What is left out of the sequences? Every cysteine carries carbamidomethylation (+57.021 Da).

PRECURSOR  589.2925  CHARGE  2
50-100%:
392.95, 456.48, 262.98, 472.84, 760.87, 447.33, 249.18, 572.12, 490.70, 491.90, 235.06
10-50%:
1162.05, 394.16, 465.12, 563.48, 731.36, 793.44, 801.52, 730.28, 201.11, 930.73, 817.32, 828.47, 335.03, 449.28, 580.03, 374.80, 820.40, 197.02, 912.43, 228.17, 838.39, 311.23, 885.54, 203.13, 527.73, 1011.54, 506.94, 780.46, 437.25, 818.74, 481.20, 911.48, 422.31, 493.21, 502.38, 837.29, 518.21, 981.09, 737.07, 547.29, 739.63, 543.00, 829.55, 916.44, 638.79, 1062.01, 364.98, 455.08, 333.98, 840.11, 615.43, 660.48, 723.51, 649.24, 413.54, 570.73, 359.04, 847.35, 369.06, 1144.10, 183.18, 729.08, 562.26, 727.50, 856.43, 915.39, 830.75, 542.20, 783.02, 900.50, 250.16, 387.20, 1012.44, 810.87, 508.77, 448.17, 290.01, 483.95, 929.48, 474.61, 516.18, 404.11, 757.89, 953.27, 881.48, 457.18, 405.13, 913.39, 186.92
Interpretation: MMAIAPNVTVM
Confidence in the match: very strong, 99%
Alternatives: nothing close
Formula: C50H88N12O14S3
Theoretical neutral mass: 1176.5705 Da
Precursor error: -0.1 ppm
Intensity explained: 23%
Protein: Nucleolar protein 58 (NOP58, Q9Y2X3)
Location: 279-289
Taxon: Homo sapiens
Specificity: one end was not made by the enzyme
Order not fixed by the main ion series: V10-M11
Labelled peaks:
ion	m/z
y2	249.18
y4	449.28
y5	563.48
y6	660.48
y7	731.36
y9	915.39
b2	262.98
b3	333.98
b4	447.33
b5	518.21
b6	615.43
b8	828.47
b9	929.48
b9-H2O	911.48
b10-NH3	1011.54
a2	235.06
p-H2O^2+	580.03
b4 M+1	448.17
b8 M+1	829.55
b10-NH3 M+1	1012.44

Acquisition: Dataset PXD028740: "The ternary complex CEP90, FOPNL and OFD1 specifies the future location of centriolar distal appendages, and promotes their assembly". The sample was prepared from Homo sapiens. Experimental condition: strain: HEK293 Flp-In T-REx; material: centrosome-nucleus complexes; extract: streptavidin pull-down (BioID). Protease: trypsin. Precursors were fragmented using CID; instrument: Orbitrap Fusion. Fragments were measured at unit resolution, so match them within 0.5 m/z.